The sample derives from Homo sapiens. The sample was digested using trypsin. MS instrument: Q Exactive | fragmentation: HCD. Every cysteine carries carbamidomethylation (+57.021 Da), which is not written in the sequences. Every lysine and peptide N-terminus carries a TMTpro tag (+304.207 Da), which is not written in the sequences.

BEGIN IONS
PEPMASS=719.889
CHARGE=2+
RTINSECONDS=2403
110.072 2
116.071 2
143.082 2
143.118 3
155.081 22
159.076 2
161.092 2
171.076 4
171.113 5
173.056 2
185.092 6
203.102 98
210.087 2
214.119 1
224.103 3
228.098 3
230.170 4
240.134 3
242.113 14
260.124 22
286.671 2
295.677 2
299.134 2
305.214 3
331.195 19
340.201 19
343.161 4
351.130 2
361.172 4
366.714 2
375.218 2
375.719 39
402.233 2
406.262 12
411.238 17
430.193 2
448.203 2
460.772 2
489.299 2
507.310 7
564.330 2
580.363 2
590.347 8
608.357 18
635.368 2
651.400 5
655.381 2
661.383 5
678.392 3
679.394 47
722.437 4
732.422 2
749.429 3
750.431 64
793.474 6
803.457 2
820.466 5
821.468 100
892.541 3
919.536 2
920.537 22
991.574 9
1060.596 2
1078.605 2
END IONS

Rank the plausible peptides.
{"TTTAAAVASTGPS": "high"}

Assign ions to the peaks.
mz,ion
143.082,internal AA
143.118,internal AV-CO
155.081,internal GP
159.076,internal AS
171.113,internal AV
185.092,y2-H2O
203.102,y2
214.119,internal AAA
242.113,y3-H2O
260.124,y3
305.214,tag ion
343.161,y4-H2O
361.172,y4
406.262,b1
430.193,y5-H2O
448.203,y5
489.299,b2-H2O
507.310,b2
580.363,a3
590.347,b3-H2O
608.357,b3
651.400,a4
661.383,b4-H2O
679.394,b4
722.437,a5
732.422,b5-H2O
750.431,b5
793.474,a6
803.457,b6-H2O
821.468,b6
892.541,a7
920.537,b7
991.574,b8
1060.596,b9-H2O
1078.605,b9

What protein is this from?
Microtubule-associated protein 4 (MAP4, P27816), residues 810 to 822.